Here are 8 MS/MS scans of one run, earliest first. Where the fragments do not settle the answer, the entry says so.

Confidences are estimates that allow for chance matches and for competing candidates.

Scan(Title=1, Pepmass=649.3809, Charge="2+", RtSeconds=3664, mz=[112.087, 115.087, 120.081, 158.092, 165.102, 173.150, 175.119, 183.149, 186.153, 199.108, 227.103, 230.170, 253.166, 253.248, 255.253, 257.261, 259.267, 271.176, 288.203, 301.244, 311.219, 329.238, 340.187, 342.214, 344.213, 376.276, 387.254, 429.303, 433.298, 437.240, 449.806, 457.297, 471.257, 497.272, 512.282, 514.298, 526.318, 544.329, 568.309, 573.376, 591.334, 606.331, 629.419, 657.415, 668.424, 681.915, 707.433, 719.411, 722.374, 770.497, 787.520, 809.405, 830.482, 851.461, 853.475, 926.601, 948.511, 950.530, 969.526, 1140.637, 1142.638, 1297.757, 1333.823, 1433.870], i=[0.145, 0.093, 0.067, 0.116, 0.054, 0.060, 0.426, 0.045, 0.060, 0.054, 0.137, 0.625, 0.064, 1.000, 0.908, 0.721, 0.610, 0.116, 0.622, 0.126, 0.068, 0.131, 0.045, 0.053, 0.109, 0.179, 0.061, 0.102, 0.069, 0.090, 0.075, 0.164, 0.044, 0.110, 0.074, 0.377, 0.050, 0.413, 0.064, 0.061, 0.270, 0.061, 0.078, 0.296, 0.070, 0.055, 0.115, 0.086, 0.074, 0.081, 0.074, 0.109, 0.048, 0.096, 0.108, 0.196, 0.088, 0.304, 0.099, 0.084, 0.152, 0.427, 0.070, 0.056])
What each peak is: {"immonium F": 120.081, "intact tag": 230.170, "a1": 301.244, "b1": 329.238, "y1": 376.276, "b3": 591.334, "y4": 707.433, "b4": 722.374, "b5": 809.405, "y6": 969.526, "precursor": 1297.757}
Proposed peptides:
* (+229.16)-VFDMSIK(+229.16) (prob. 90%)
Residues the ladder does not order: F2-D3

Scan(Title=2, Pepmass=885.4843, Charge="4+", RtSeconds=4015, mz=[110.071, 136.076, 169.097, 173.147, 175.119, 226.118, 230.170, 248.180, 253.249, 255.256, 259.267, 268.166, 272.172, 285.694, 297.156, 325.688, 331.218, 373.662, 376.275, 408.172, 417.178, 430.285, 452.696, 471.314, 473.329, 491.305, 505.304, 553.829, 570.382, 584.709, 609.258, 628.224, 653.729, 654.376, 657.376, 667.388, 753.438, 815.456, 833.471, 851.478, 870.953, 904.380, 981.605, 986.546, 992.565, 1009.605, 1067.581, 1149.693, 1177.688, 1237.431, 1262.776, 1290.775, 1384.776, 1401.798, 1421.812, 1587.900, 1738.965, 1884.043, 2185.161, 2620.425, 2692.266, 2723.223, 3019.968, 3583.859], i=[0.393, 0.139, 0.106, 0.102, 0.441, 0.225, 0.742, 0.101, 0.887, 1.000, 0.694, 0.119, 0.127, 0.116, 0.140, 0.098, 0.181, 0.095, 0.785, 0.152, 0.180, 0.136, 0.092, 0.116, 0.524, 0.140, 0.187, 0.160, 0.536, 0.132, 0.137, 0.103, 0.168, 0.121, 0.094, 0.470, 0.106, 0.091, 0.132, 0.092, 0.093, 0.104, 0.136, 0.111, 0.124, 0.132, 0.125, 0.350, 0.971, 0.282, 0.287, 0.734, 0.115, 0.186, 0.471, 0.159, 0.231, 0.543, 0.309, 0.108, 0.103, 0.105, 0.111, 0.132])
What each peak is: {"immonium H": 110.071, "y1": 175.119, "internal GAP": 226.118, "intact tag": 230.170, "internal PLG": 268.166, "internal PQA": 297.156, "y5-NH3 2+": 325.688, "b8 2+": 505.304, "b9 2+": 553.829, "b4-NH3": 654.376, "y5": 667.388, "a8": 981.605, "b8-NH3": 992.565, "b8": 1009.605, "a10": 1149.693, "b10": 1177.688, "a11": 1262.776, "b11": 1290.775, "y12-NH3": 1384.776, "y12": 1401.798, "b12": 1421.812, "y14": 1587.900, "y17": 1884.043, "y20-CH4SO": 2185.161}
Proposed peptides:
* (+229.16)-GDRLPLGAPALMM(+15.99)SPQAVSPGLVRPDLLHER (prob. 70%)
* (+229.16)-GDRLPLGAPALM(+15.99)MSPQAVSPGLVRPDLLHER (prob. 20%)
The fragments leave the site open.

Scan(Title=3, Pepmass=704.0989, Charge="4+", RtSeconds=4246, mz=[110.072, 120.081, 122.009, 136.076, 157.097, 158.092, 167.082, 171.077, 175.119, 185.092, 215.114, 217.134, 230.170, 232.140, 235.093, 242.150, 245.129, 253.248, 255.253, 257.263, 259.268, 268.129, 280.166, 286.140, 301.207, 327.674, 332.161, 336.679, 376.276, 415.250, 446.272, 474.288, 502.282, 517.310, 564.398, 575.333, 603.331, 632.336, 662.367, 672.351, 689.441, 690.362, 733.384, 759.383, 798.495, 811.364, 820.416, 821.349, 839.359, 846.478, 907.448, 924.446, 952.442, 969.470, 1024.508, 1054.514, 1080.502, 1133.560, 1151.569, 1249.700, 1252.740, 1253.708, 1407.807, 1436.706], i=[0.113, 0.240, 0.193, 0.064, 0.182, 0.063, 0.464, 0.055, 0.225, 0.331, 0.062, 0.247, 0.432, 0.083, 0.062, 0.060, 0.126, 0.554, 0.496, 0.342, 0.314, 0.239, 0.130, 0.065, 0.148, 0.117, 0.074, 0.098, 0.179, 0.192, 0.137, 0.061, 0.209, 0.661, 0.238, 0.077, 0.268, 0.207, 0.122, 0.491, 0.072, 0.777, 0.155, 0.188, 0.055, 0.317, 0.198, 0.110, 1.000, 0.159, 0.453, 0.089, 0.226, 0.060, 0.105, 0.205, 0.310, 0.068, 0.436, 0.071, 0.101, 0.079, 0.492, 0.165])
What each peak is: {"immonium F": 120.081, "internal PS-CO": 157.097, "y1-NH3": 158.092, "internal PS-H2O": 167.082, "y1": 175.119, "internal PS": 185.092, "y2-NH3": 215.114, "internal PF-CO": 217.134, "intact tag": 230.170, "y2": 232.140, "internal IQ": 242.150, "internal PF": 245.129, "internal PST-H2O": 268.129, "internal PST": 286.140, "b1": 301.207, "internal PFS": 332.161, "b2": 415.250, "y4": 446.272, "a3": 474.288, "b3": 502.282, "y5": 517.310, "a4": 575.333, "b4": 603.331, "y6": 632.336, "a5": 662.367, "b5-H2O": 672.351, "b5": 690.362, "y7": 733.384, "a6": 811.364, "y8": 820.416, "b6-H2O": 821.349, "b6": 839.359, "y9": 907.448, "a7": 924.446, "b7": 952.442, "y10": 1054.514, "b8": 1080.502, "y11-H2O": 1133.560, "y11": 1151.569, "y14": 1436.706}
Proposed peptides:
* [+229.1629]-ANSTSC[+45.9877]IQPSIPSTPFSSTDATLGR (prob. 90%)

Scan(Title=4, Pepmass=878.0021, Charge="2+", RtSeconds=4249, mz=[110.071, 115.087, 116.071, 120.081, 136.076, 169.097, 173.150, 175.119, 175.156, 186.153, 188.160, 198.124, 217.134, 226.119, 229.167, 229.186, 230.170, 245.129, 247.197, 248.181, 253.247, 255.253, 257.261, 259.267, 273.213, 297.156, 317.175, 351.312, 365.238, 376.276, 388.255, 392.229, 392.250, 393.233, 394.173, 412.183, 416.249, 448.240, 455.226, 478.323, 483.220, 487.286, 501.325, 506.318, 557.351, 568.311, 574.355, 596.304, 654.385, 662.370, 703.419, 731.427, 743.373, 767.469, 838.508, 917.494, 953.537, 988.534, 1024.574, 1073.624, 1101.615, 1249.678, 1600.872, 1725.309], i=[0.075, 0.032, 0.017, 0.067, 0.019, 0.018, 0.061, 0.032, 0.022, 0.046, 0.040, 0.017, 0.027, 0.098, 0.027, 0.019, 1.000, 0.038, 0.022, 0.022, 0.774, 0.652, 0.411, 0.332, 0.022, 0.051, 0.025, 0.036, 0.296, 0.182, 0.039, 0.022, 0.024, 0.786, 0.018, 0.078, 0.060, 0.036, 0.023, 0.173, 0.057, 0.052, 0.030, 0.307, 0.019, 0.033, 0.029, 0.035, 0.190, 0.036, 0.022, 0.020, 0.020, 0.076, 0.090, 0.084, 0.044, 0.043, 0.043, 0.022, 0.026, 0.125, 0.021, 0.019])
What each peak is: {"immonium F": 120.081, "immonium Y": 136.076, "intact tag": 230.170, "internal PQA": 297.156, "a1": 365.238, "y1": 376.276, "b1": 393.233, "internal PQAD": 412.183, "a2": 478.323, "internal PQADA": 483.220, "b2": 506.318, "y8-NH3 2+": 568.311, "internal PQADAI": 596.304, "y3": 654.385, "b4": 731.427, "y4": 767.469, "y5": 838.508, "b6": 917.494, "y6": 953.537, "b7": 988.534, "y7": 1024.574, "a8": 1073.624, "b8": 1101.615, "y9": 1249.678}
Proposed peptides:
* (+229.16)-YIPQADAIFMK(+229.16) (prob. 99%)
Residues the ladder does not order: P3-Q4, F9-M10

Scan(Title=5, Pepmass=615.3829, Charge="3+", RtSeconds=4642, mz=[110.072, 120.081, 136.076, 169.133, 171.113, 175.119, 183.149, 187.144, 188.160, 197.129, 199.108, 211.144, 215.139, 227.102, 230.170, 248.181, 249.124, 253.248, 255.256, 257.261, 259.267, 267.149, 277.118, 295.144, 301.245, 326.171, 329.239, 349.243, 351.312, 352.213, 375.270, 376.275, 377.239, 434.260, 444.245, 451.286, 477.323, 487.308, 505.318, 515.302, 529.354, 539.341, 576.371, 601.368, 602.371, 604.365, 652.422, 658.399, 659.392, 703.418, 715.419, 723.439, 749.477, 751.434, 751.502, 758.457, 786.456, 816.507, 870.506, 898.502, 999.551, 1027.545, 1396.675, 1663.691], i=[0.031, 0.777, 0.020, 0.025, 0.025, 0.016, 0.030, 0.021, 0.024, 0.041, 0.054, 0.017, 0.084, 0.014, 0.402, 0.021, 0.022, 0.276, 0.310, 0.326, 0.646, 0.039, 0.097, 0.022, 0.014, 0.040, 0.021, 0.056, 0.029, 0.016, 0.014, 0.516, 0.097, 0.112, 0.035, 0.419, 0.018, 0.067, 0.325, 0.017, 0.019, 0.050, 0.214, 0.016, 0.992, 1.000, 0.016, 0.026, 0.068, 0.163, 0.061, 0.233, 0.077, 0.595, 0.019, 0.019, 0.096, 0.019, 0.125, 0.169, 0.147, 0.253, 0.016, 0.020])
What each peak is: {"immonium Y": 136.076, "intact tag": 230.170, "a1": 301.245, "b1": 329.239, "y1": 376.275, "b3": 529.354, "y2": 539.341, "y3": 652.422, "b4": 658.399, "b5": 715.419, "y4": 749.477, "y12 2+": 758.457, "b6": 786.456}
Proposed peptides:
* (+229.16)-VSLEGALPVPLYK(+229.16) (prob. 90%)
Residues the ladder does not order: S2-L3, L7-V9

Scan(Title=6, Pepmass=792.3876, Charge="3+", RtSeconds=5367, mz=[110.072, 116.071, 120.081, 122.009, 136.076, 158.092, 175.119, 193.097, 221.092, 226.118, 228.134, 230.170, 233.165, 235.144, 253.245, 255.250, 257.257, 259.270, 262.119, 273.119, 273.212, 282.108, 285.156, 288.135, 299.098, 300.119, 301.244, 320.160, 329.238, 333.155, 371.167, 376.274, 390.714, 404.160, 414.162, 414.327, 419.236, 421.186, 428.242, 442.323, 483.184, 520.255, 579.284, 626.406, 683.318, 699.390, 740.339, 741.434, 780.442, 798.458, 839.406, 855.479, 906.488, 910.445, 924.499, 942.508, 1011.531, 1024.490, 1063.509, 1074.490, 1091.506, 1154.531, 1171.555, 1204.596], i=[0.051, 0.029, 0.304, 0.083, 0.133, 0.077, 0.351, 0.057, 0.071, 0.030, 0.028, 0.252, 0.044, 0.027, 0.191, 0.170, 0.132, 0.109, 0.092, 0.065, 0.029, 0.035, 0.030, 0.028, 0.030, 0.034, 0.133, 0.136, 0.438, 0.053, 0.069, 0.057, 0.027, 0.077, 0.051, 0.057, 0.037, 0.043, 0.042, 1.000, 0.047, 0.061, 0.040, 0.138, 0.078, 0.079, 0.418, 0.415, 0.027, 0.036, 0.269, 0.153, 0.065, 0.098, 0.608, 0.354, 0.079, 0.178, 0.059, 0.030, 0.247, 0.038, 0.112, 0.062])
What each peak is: {"immonium F": 120.081, "immonium Y": 136.076, "y1-NH3": 158.092, "y1": 175.119, "internal GY-CO": 193.097, "internal GY": 221.092, "internal AVG": 228.134, "intact tag": 230.170, "internal FN": 262.119, "y2-NH3": 273.119, "internal PSD-H2O": 282.108, "internal NAV": 285.156, "internal PSD": 300.119, "a1": 301.244, "internal VGY": 320.160, "b1": 329.238, "y5-H2O 2+": 333.155, "y3-NH3": 404.160, "internal PSDN": 414.162, "a2": 414.327, "y3": 421.186, "b2": 442.323, "y4": 520.255, "b4": 626.406, "y5": 683.318, "y6": 740.339, "b5": 741.434, "y7": 839.406, "b6": 855.479, "y8": 910.445, "b7-H2O": 924.499, "b7": 942.508, "y9": 1024.490, "a8": 1063.509, "b8": 1091.506, "y10-NH3": 1154.531, "y10": 1171.555, "b9": 1204.596}
Proposed peptides:
* [+229.1629]-VIPSDNSC[+45.9877]LFNAVGYVMDR (prob. 90%)

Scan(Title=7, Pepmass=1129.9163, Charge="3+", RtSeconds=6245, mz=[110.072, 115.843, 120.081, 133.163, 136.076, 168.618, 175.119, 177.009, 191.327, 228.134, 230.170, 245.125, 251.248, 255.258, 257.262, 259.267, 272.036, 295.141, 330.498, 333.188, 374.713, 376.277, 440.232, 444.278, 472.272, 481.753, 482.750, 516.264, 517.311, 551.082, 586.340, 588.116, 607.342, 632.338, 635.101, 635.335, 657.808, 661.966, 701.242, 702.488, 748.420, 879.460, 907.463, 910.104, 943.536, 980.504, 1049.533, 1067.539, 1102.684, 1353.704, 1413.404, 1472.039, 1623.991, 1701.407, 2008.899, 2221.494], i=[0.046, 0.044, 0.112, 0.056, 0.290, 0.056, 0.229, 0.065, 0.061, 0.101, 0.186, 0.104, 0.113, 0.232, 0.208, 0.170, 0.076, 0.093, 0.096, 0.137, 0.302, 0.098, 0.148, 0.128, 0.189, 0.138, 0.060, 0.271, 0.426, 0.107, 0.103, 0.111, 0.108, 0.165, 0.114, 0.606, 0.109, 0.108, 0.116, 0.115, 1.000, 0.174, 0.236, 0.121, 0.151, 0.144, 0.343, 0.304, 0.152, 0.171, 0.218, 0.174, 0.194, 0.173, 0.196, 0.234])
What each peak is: {"immonium F": 120.081, "immonium Y": 136.076, "y1": 175.119, "internal NL": 228.134, "intact tag": 230.170, "y2-NH3": 245.125, "y3": 333.188, "a3": 444.278, "b3": 472.272, "y5": 517.311, "a4": 607.342, "y6": 632.338, "b4": 635.335, "b5": 748.420, "b6": 879.460, "y8": 907.463, "b7": 980.504, "b8-H2O": 1049.533, "b8": 1067.539}
Proposed peptides:
* (+229.16)-GGQYLMTSIVLGGYQLEDNLVQFDLAASR (prob. 90%)
Residues the ladder does not order: G1-Q3, I9-V21, Q22-F23, L25-A26, A27-S28

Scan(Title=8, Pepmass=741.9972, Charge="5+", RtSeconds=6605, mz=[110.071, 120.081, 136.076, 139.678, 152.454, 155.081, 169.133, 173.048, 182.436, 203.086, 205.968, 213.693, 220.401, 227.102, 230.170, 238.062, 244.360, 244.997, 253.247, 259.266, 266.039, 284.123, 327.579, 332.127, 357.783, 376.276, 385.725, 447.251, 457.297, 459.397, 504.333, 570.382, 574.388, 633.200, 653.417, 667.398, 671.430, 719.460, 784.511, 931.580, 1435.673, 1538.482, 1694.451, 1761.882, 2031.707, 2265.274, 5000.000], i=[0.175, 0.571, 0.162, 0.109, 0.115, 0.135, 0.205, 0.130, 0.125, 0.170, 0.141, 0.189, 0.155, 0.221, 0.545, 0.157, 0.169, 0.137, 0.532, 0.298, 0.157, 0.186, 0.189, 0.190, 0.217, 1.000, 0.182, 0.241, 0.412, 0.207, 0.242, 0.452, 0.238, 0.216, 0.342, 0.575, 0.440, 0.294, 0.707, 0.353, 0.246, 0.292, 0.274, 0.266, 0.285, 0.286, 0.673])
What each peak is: {"immonium F": 120.081, "immonium Y": 136.076, "internal GP": 155.081, "internal AM": 203.086, "internal PE": 227.102, "intact tag": 230.170, "internal GPE": 284.123, "internal EAM": 332.127, "y1": 376.276, "y5 2+": 447.251, "b2": 457.297, "y2": 504.333, "b3": 570.382, "b4-H2O": 653.417, "y3": 667.398, "b4": 671.430, "b5": 784.511, "b6": 931.580}
Proposed peptides:
* (+229.16)-NLLTLFLNNEGDISPVEAMEAAIAGPEYQK(+229.16) (prob. 90%)
Residues the ladder does not order: N1-L2, L7-G25, P26-E27

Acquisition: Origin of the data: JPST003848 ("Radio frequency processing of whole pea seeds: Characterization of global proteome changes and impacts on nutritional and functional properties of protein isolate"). Species sampled: Lathyrus oleraceus subsp. oleraceus. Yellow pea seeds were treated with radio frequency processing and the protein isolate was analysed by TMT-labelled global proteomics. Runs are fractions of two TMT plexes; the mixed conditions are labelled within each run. Recorded for this sample: material: seed protein isolate. Protease for the digest: trypsin. Acquired on Q Exactive.